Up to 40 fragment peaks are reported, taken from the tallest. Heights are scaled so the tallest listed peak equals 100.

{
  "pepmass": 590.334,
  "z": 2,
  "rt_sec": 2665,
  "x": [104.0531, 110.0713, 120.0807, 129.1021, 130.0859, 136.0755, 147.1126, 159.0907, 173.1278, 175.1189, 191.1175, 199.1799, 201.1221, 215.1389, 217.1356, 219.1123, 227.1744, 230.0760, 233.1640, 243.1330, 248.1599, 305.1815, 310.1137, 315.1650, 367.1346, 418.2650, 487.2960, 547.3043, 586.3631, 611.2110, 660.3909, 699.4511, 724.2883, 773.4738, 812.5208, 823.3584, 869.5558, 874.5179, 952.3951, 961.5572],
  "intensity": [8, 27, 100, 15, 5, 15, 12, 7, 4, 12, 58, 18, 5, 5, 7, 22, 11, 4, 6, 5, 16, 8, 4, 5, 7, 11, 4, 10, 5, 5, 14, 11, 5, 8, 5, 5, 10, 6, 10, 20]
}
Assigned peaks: 147.11 = y1+ | 248.16 = y2+ | 305.18 = y3+ | 418.27 = y4+ | 547.30 = y5+ | 660.39 = y6+ | 773.47 = y7+ | 874.52 = y8+ | 961.56 = y9+ | 219.11 = b2+ | 129.10 = y1-H2O+ | 130.09 = y1-NH3+ | 191.12 = a2+ | 199.18 = int. LL-CO | 215.14 = int. TL | 227.17 = int. LL | 243.13 = int. LE | 120.08 = Imm-F
Leading candidate: AFSTLLELGTK
Est. probability: 99%
Mods: none
Formula: C54H90N12O17
Explained intensity: 67%
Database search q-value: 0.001
Protein: Cytochrome c peroxidase, mitochondrial (PCOR1329_LOCUS4487, A0ABN9PN84)
Position in protein: 110-120
Order taken from the database: A1-F2

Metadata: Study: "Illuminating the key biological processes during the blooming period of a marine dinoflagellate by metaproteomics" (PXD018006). Organism(s): Prorocentrum donghaiense. Trypsin digestion, Strata-X C18 desalting, high-pH reversed-phase fractionation into 10 fractions, each analysed twice by nano-LC-MS/MS on a Q Exactive HF, data-dependent top-30 acquisition, label-free. Conditions of this sample: material: cells (field phytoplankton); setting: coastal sea, dinoflagellate bloom area; extract: tryptic peptides, high-pH reversed-phase fraction. Digestion of the proteins employed trypsin. Fragmentation was carried out by HCD, with Q Exactive HF as the instrument.